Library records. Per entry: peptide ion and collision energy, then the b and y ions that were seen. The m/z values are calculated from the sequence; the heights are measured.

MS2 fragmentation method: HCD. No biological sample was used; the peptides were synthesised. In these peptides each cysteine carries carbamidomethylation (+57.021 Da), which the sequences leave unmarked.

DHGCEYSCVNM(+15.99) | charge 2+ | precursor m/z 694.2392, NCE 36
Masse 166.053, Int. 1000 y1
Masse 253.093, Int. 390 b2
Masse 280.096, Int. 860 y2
Masse 310.115, Int. 110 b3
Masse 379.165, Int. 50 y3
Masse 470.145, Int. 130 b4
Masse 599.188, Int. 390 b5
Masse 762.251, Int. 350 b6
Masse 849.283, Int. 230 b7
Masse 1009.314, Int. 180 b8
Masse 1108.382, Int. 90 b9
Masse 1222.425, Int. 60 b10

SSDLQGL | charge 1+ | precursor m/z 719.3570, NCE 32
Masse 132.102, Int. 70 y1
Masse 175.071, Int. 60 b2
Masse 290.098, Int. 1000 b3
Masse 317.182, Int. 150 y3
Masse 403.182, Int. 240 b4
Masse 531.241, Int. 60 b5
Masse 588.262, Int. 50 b6

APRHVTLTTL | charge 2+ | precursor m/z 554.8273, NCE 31
Masse 132.102, Int. 192 y1
Masse 233.150, Int. 974 y2
Masse 281.166, Int. 103 b5^2
Masse 325.198, Int. 90 b3
Masse 331.690, Int. 859 b6^2
Masse 334.197, Int. 154 y3
Masse 388.232, Int. 692 b7^2
Masse 438.756, Int. 487 b8^2
Masse 462.257, Int. 346 b4
Masse 489.280, Int. 256 b9^2
Masse 561.326, Int. 577 b5
Masse 662.373, Int. 718 b6
Masse 775.457, Int. 1000 b7
Masse 876.505, Int. 577 b8
Masse 977.553, Int. 115 b9

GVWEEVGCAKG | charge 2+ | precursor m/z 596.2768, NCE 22
Masse 157.097, Int. 70 b2
Masse 204.134, Int. 50 y2
Masse 275.171, Int. 40 y3
Masse 343.176, Int. 110 b3
Masse 435.202, Int. 60 y4
Masse 472.219, Int. 90 b4
Masse 492.223, Int. 280 y5
Masse 518.232, Int. 1000 y9^2
Masse 558.761, Int. 40 b10^2
Masse 567.766, Int. 10 y10^2
Masse 591.292, Int. 190 y6
Masse 601.262, Int. 100 b5
Masse 700.330, Int. 120 b6
Masse 720.334, Int. 250 y7
Masse 757.352, Int. 30 b7
Masse 849.377, Int. 240 y8
Masse 917.382, Int. 20 b8
Masse 988.419, Int. 40 b9
Masse 1035.456, Int. 170 y9

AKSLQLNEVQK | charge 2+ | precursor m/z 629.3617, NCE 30
Masse 147.113, Int. 260 y1
Masse 200.139, Int. 800 b2
Masse 275.171, Int. 290 y2
Masse 287.171, Int. 210 b3
Masse 374.240, Int. 130 y3
Masse 503.282, Int. 170 y4
Masse 593.843, Int. 230 y10^2
Masse 617.325, Int. 320 y5
Masse 730.409, Int. 410 y6
Masse 858.468, Int. 300 y7
Masse 884.484, Int. 130 b8
Masse 971.552, Int. 170 y8
Masse 983.552, Int. 190 b9
Masse 1058.584, Int. 1000 y9
Masse 1111.611, Int. 120 b10

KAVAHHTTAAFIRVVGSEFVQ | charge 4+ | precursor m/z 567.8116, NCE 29
Masse 147.076, Int. 1000 y1
Masse 246.145, Int. 140 y2
Masse 322.685, Int. 10 b6^2
Masse 370.245, Int. 10 b4
Masse 373.209, Int. 20 b7^2
Masse 423.733, Int. 20 b8^2
Masse 459.251, Int. 30 b9^2
Masse 494.770, Int. 40 b10^2
Masse 507.304, Int. 40 b5
Masse 534.979, Int. 20 b15^3
Masse 553.986, Int. 20 b16^3
Masse 567.319, Int. 320 y10^2
Masse 582.997, Int. 50 b17^3
Masse 626.011, Int. 300 b18^3
Masse 644.363, Int. 30 b6
Masse 657.346, Int. 20 y18^3
Masse 675.034, Int. 60 b19^3
Masse 702.897, Int. 10 b13^2
Masse 745.410, Int. 20 b7
Masse 752.431, Int. 20 b14^2
Masse 801.965, Int. 50 b15^2
Masse 830.476, Int. 30 b16^2
Masse 873.992, Int. 40 b17^2
Masse 881.468, Int. 20 y16^2
Masse 917.495, Int. 10 b9
Masse 938.513, Int. 910 b18^2
Masse 988.532, Int. 10 b10
Masse 1012.047, Int. 530 b19^2